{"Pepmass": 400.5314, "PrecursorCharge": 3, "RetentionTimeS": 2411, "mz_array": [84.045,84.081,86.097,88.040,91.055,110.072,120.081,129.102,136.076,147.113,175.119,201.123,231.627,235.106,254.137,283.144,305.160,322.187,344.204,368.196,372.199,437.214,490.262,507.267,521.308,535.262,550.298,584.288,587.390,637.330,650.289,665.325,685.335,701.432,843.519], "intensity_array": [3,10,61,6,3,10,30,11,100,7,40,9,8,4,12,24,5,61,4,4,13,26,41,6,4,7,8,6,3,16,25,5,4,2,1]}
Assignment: GRGTYDLDFR
Certainty: firm, 99%
Competing matches: none
Formula: C52H78N16O17
Calculated monoisotopic mass: 1198.5731 Da
Explained intensity: 69%
Cleavages seen: 6 of 9
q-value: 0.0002
Source protein: RNA binding motif protein 6 (Rbm6, S4R1W5)
Taxon: Mus musculus
Identified fragments:
- immonium L/I, 86.097
- immonium D, 88.040
- immonium F, 120.081
- immonium Y, 136.076
- y1, 175.119
- y2-NH3, 305.160
- y2, 322.187
- a4, 344.204
- b4, 372.199
- y3, 437.214
- a5, 507.267
- b5, 535.262
- y4, 550.298
- b6, 650.289
- y5, 665.325

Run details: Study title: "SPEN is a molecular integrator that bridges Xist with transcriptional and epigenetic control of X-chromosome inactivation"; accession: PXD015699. Organism of origin: Mus musculus. Experimental condition: material: nuclear extract; extract: GFP-trap immunoprecipitate. Peptides were generated by digestion with trypsin. Which instrument and fragmentation? Q Exactive HF-X and HCD.